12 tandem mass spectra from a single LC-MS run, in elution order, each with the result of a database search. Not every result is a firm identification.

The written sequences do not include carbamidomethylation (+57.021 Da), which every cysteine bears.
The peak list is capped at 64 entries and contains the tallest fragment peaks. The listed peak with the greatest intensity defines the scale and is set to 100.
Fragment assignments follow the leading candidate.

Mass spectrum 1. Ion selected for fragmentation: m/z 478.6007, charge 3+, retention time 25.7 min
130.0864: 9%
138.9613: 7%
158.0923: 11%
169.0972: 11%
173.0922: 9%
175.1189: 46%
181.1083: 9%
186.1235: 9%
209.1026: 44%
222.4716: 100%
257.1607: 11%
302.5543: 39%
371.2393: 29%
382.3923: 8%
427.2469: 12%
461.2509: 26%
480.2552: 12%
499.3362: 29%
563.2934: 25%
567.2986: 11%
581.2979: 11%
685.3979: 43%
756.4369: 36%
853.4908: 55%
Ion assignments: 158.0923 [y1-NH3]; 169.0972 [internal-PA]; 173.0922 [internal-AT]; 175.1189 [y1]; 181.1083 [a2]; 186.1235 [y3++]; 209.1026 [b2]; 257.1607 [y2-NH3]; 371.2393 [y3]; 427.2469 [y8++]; 480.2552 [b5]; 499.3362 [y4]; 563.2934 [b6-H2O]; 581.2979 [b6]; 685.3979 [y6]; 756.4369 [y7]; 853.4908 [y8]
Candidate: HATVATPAGEKPVR 99%
Chemical formula: C62H104N20O19 | Precursor mass error: +1.1 ppm | Cleavages seen: 8 of 13 | Organism: Cajanus cajan

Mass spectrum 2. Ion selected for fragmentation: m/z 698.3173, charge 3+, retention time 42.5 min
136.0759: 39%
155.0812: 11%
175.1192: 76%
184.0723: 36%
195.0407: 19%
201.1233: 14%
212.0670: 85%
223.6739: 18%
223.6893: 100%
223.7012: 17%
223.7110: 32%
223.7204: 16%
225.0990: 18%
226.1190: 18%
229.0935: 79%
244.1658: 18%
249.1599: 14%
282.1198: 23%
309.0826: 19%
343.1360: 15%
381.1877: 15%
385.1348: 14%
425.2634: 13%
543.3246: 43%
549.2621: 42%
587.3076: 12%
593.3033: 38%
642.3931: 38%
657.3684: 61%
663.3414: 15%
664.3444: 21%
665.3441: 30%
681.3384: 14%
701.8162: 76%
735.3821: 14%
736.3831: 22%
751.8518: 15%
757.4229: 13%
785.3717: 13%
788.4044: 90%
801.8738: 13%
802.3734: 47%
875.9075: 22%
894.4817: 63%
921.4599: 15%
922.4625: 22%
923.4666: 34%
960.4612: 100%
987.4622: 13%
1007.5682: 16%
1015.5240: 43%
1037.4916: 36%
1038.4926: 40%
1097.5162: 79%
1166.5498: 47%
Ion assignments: 175.1192 [y1]; 212.0670 [b2-NH3]; 229.0935 [b2]; 343.1360 [b3]; 549.2621 [y9++]; 657.3684 [y5]; 701.8162 [y12++]; 788.4044 [y6]; 801.8738 [y14++]; 802.3734 [y14++ 13C]; 960.4612 [y8]; 1097.5162 [y9]
Candidate: NNNFTVSSMHGDMPQKER at M+1 99%
Chemical formula: C85H134N28O30S2 | Cleavages seen: 9 of 17 | Organism: Cajanus cajan

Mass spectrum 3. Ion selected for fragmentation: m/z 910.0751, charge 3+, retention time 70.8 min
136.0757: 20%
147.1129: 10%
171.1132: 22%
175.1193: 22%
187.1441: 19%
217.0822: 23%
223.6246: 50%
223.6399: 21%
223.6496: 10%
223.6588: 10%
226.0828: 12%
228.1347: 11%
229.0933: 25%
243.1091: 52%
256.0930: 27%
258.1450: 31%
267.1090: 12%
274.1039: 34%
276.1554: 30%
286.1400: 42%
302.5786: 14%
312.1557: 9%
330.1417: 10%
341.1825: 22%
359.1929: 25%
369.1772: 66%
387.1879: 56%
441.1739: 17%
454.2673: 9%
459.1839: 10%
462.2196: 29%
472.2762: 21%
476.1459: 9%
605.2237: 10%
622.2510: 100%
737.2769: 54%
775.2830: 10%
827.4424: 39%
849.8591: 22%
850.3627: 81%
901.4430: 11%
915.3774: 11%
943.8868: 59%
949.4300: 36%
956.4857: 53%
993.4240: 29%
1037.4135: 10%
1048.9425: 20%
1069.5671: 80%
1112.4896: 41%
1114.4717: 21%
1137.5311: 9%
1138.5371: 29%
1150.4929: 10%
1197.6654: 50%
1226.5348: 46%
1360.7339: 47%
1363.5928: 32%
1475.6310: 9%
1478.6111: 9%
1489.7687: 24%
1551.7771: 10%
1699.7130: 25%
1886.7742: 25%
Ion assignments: 136.0757 [Imm-Y]; 147.1129 [y1]; 171.1132 [b2]; 217.0822 [internal-DT]; 228.1347 [internal-IN]; 243.1091 [internal-NQ]; 256.0930 [internal-GDT-H2O]; 258.1450 [a3]; 274.1039 [internal-GDT]; 276.1554 [y2]; 286.1400 [b3]; 359.1929 [a4]; 369.1772 [b4-H2O]; 387.1879 [b4]; 462.2196 [y4]; 476.1459 [internal-CGEE]; 605.2237 [y5-NH3]; 622.2510 [y5]; 737.2769 [y6]; 849.8591 [y14++]; 850.3627 [y7]; 915.3774 [y15++]; 943.8868 [y16++]; 949.4300 [y8]; 993.4240 [y17++]; 1048.9425 [y18-NH3++]; 1112.4896 [y9]; 1114.4717 [y19++]; 1226.5348 [y10]; 1363.5928 [y11]; 1478.6111 [y12]; 1886.7742 [y16]
Candidate: IGDTINQVGMGYDHNYVLDCGEEK at M+1 99%
Chemical formula: C115H175N31O42S2 | Cleavages seen: 19 of 23 | Organism: Cajanus cajan

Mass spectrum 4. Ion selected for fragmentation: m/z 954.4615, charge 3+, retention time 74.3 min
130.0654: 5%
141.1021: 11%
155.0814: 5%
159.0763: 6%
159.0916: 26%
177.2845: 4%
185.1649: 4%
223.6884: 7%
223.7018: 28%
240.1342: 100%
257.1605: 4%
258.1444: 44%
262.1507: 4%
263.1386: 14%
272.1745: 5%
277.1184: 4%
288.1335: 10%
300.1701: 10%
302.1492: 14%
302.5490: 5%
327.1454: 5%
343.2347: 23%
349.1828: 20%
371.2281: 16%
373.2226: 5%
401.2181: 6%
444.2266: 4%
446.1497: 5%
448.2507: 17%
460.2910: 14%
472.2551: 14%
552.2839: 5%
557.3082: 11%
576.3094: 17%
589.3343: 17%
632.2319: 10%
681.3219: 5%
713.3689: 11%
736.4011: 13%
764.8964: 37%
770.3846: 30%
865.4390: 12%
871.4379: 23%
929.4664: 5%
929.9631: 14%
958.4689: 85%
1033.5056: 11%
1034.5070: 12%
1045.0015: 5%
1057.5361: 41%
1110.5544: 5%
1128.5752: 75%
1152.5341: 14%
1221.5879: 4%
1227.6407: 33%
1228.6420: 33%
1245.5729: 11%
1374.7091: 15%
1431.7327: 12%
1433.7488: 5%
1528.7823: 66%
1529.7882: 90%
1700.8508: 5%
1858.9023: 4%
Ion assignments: 155.0814 [internal-PG]; 159.0763 [b2]; 159.0916 [Imm-W]; 240.1342 [b3-H2O]; 258.1444 [b3]; 262.1507 [y2]; 272.1745 [internal-IW-CO]; 288.1335 [internal-WT]; 300.1701 [internal-IW]; 302.1492 [internal-PGF]; 343.2347 [a4]; 349.1828 [y3]; 371.2281 [b4]; 401.2181 [internal-IWT]; 446.1497 [internal-TDND]; 448.2507 [y4]; 472.2551 [internal-PGFVA]; 557.3082 [b5]; 576.3094 [y5]; 713.3689 [y6]; 764.8964 [y15++]; 770.3846 [y7]; 871.4379 [y8]; 929.9631 [y19++]; 958.4689 [y9]; 1057.5361 [y10]; 1110.5544 [y11-H2O]; 1128.5752 [y11]; 1152.5341 [y23++]; 1227.6407 [y12]; 1228.6420 [y12 13C]; 1245.5729 [y24++]; 1374.7091 [y13]; 1431.7327 [y14]; 1528.7823 [y15]; 1529.7882 [y15 13C]; 1858.9023 [y19]
Candidate: ASVIWTDNDGTGN(deam)PGFVAVSTGHQVSSR at M+1 60%; else ASVIWTDNDGTGNPGFVAVSTGHQVSSR at M+2 25%; else ASVIWTDN(deam)DGTGNPGFVAVSTGHQVSSR at M+1 5%
Deamidation and a 13C precursor both add about 1 Da.
Organism: Cajanus cajan

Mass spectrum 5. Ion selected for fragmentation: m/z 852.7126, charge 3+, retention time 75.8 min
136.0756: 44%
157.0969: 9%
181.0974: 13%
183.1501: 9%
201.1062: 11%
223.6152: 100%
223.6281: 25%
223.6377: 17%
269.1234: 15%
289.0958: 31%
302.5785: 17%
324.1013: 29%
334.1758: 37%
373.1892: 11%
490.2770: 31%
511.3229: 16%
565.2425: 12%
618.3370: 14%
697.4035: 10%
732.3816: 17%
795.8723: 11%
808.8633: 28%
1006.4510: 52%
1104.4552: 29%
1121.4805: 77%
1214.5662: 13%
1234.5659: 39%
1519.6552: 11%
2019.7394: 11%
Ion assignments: 136.0756 [Imm-Y]; 157.0969 [internal-GV]; 269.1234 [internal-PGN]; 289.0958 [internal-CQ]; 324.1013 [b2]; 334.1758 [y3]; 373.1892 [internal-QLM]; 490.2770 [y4]; 565.2425 [b4]; 618.3370 [y5]; 732.3816 [y6]; 808.8633 [y14++]; 1006.4510 [y8]; 1104.4552 [y9-NH3]; 1121.4805 [y9]; 1234.5659 [y10]; 1519.6552 [y13]
Candidate: YCQLMGVSPGNNLDCNNQRPFA at M+1 99%
Chemical formula: C106H163N33O35S3 | Cleavages seen: 11 of 21 | Organism: Cajanus cajan

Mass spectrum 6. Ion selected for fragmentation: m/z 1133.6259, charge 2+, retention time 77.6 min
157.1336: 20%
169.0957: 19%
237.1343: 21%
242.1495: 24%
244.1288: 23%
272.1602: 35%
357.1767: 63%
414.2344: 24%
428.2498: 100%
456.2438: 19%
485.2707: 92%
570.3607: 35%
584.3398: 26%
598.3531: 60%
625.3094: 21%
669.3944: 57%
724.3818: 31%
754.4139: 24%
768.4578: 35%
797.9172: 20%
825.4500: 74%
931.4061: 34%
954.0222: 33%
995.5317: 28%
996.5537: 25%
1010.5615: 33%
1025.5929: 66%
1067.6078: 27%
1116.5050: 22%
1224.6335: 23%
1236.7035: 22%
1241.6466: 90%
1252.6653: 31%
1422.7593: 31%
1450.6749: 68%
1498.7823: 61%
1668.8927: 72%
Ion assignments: 157.1336 [a2]; 237.1343 [internal-HV]; 242.1495 [internal-GIA]; 244.1288 [internal-KD]; 272.1602 [internal-TGL]; 357.1767 [internal-DGIA]; 414.2344 [internal-LKDG]; 428.2498 [b4]; 485.2707 [b5]; 570.3607 [a6]; 598.3531 [b6]; 625.3094 [internal-PIYNH]; 669.3944 [b7]; 754.4139 [y7]; 768.4578 [b8]; 825.4500 [b15++]; 954.0222 [b18++]; 1010.5615 [b19++]; 1025.5929 [b10]; 1224.6335 [y11-NH3]; 1241.6466 [y11]; 1498.7823 [y13]; 1668.8927 [y15]
Candidate: ALKDGIAVEKPIYNHVTGLLD 99%
Chemical formula: C103H168N26O31 | Precursor mass error: +0.2 ppm | Cleavages seen: 10 of 20 | Organism: Cajanus cajan

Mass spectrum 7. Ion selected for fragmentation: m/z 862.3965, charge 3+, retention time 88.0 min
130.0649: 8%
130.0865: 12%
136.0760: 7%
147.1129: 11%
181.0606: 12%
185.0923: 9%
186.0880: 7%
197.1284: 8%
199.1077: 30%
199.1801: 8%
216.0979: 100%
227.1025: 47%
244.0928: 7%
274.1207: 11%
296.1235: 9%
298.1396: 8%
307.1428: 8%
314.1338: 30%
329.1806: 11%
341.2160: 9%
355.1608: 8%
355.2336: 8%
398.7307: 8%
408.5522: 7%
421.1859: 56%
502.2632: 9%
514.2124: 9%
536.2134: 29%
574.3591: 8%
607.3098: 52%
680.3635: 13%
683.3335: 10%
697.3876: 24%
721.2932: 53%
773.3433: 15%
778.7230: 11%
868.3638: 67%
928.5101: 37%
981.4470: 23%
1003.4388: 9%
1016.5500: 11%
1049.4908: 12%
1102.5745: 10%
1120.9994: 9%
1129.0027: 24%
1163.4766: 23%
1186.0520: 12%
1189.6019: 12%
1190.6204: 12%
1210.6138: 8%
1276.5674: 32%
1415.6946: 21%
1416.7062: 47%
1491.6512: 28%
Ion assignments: 130.0865 [y1-NH3]; 147.1129 [y1]; 216.0979 [b2]; 307.1428 [y2]; 329.1806 [b3]; 421.1859 [y4]; 536.2134 [y5]; 721.2932 [y7]; 868.3638 [y8]; 981.4470 [y9]; 1129.0027 [y20++]; 1491.6512 [b13]
Candidate: SQICMVGDRLDTDILFGQN(deam)GGCK 90%
Chemical formula: C106H173N31O38S3 | Precursor mass error: -1.7 ppm | Cleavages seen: 10 of 22 | Organism: Cajanus cajan

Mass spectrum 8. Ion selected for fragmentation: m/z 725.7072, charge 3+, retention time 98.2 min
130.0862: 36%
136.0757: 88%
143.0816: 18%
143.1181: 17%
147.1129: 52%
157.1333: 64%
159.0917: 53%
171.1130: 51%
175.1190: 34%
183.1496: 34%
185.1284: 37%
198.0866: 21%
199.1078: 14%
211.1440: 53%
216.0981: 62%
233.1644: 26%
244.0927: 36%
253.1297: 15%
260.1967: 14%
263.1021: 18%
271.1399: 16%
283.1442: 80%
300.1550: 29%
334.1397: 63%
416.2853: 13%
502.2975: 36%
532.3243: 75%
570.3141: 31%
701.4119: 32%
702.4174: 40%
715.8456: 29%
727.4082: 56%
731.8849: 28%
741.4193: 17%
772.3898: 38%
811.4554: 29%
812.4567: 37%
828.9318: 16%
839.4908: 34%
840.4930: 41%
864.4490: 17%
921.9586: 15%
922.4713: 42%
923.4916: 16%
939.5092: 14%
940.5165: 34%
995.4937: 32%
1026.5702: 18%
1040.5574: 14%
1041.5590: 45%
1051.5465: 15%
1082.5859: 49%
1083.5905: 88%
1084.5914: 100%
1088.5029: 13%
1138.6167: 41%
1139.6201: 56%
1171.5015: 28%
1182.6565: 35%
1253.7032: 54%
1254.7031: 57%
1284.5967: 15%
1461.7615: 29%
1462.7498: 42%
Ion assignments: 130.0862 [y1-NH3]; 147.1129 [y1]; 157.1333 [a2]; 159.0917 [Imm-W]; 185.1284 [b2]; 244.0927 [internal-DGA]; 260.1967 [y2]; 300.1550 [internal-DAL]; 334.1397 [internal-AFD]; 502.2975 [y5]; 715.8456 [y12++]; 772.3898 [y13++]; 828.9318 [y14++]; 864.4490 [y15++]; 921.9586 [y16++]; 995.4937 [y17++]; 1088.5029 [y10]
Candidate: IAFDALLWRPMNEDGANIK at M+1 99%
Chemical formula: C98H152N26O28S | Cleavages seen: 10 of 18 | Organism: Cajanus cajan

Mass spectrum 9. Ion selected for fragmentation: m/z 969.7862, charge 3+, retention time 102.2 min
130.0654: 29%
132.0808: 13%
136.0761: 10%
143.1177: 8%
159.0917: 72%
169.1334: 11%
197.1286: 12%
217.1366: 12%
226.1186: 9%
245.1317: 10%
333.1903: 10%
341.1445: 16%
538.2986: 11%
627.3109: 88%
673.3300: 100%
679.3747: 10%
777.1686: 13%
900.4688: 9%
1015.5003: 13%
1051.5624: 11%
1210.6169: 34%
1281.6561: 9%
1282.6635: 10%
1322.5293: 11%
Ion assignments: 159.0917 [Imm-W]; 169.1334 [internal-PV-CO]; 197.1286 [internal-PV]; 217.1366 [a2]; 226.1186 [internal-PQ]; 245.1317 [b2]; 333.1903 [y2]; 341.1445 [internal-PQD]; 538.2986 [internal-PVNNI]; 673.3300 [y5]; 1210.6169 [y10]; 1281.6561 [y11]; 1282.6635 [y11 13C]
Candidate: MLFSAEEEGDETWVAPVNNIPQDWK at M+2 90%
Chemical formula: C130H189N31O43S | Cleavages seen: 5 of 24 | Organism: Cajanus cajan

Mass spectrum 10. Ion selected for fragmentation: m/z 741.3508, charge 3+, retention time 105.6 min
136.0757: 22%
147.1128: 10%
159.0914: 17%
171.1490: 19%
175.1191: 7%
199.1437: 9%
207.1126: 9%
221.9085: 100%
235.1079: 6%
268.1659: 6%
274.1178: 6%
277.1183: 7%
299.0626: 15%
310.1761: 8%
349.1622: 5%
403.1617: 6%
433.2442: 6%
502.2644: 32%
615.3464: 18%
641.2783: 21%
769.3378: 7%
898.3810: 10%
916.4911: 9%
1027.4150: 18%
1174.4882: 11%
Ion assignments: 136.0757 [Imm-Y]; 147.1128 [y1]; 159.0914 [Imm-W]; 171.1490 [a2]; 199.1437 [b2]; 207.1126 [internal-SF-CO]; 235.1079 [internal-SF]; 268.1659 [b3-H2O]; 274.1178 [internal-SW]; 277.1183 [internal-FE]; 310.1761 [y2]; 403.1617 [internal-SWE]; 433.2442 [b4]; 641.2783 [y5]; 769.3378 [y6]; 898.3810 [y7]; 1027.4150 [y8]; 1174.4882 [y9]
Candidate: VVSFVSWELFEEQSDEYK at M+1 99%
Chemical formula: C103H145N21O34 | Cleavages seen: 9 of 17 | Organism: Cajanus cajan

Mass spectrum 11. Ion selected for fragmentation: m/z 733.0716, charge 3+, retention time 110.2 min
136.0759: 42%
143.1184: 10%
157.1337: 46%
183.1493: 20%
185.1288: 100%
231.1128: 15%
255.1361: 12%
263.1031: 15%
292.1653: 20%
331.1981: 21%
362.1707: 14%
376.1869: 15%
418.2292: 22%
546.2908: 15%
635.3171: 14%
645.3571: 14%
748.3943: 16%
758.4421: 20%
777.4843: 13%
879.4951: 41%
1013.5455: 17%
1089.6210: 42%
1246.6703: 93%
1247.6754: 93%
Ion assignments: 136.0759 [Imm-Y]; 157.1337 [a2]; 185.1288 [b2]; 263.1031 [internal-FD]; 292.1653 [internal-YK]; 331.1981 [y3]; 362.1707 [internal-VFD]; 376.1869 [internal-FDI]; 418.2292 [y4]; 546.2908 [b5]; 645.3571 [y6]; 758.4421 [y7]; 1246.6703 [y11]; 1247.6754 [y11 13C]
Candidate: IAVFDIYKPLYDLVQSPSK at M+1 90%
Chemical formula: C105H162N22O29 | Cleavages seen: 7 of 18 | Organism: Cajanus cajan

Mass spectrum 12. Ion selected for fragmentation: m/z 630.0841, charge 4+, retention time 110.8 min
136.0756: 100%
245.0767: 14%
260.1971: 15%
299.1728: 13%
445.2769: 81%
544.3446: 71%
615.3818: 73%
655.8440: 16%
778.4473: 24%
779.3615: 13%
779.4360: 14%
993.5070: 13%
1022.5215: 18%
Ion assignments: 136.0756 [Imm-Y]; 245.0767 [internal-DE]; 260.1971 [y2]; 299.1728 [internal-GQL]; 445.2769 [y4]; 544.3446 [y5]; 615.3818 [y6]; 655.8440 [b11++]; 778.4473 [y7]; 1022.5215 [y9]
Candidate: KKGYEVLFMVDAIDEYAVGQLK at M+1 90%
Chemical formula: C116H182N26O34S | Cleavages seen: 7 of 21

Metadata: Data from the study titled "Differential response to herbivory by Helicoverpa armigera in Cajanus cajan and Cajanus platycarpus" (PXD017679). Sample: Cajanus cajan. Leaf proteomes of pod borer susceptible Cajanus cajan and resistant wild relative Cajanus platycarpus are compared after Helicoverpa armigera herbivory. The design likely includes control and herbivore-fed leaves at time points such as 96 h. Sample details: material: leaf. Enzyme used for proteolysis: trypsin. These spectra were measured on Q Exactive HF.